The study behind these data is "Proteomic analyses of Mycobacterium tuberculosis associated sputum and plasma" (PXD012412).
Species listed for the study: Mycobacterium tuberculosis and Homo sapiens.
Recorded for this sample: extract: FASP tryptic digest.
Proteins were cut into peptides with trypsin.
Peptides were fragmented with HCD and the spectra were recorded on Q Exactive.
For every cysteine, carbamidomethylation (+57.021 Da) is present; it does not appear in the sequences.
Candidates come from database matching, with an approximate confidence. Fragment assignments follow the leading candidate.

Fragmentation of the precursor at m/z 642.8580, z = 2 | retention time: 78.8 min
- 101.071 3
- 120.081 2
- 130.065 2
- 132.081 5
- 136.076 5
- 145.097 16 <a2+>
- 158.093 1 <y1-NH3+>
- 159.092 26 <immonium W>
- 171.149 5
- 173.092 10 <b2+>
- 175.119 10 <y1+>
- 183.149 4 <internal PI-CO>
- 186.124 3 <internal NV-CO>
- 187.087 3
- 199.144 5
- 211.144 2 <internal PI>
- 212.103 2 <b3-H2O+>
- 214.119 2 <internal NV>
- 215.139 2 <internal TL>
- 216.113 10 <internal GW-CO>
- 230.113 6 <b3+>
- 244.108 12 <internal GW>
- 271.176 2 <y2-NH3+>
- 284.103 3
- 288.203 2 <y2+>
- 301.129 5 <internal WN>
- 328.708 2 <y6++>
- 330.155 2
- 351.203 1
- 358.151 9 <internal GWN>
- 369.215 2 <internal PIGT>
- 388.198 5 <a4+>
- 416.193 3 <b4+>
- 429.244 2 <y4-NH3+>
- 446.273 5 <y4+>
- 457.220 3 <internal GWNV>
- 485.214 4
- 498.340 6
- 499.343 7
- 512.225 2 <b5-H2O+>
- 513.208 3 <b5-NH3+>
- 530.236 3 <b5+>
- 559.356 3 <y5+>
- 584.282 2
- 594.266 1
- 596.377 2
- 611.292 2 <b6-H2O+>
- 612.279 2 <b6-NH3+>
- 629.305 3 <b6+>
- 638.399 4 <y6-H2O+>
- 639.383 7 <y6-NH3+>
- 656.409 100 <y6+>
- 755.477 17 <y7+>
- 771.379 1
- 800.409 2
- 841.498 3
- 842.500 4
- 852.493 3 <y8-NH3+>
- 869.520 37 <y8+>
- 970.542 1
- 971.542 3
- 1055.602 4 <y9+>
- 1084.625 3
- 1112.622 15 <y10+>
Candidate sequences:
1. TAGWNVPIGTLR	near certain
Molecular formula: C58H93N17O16
Theoretical neutral mass: 1283.6986 Da
Precursor mass error: +2.2 ppm
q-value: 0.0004
Organism: Homo sapiens
Precursor neutral mass: 1283.701 Da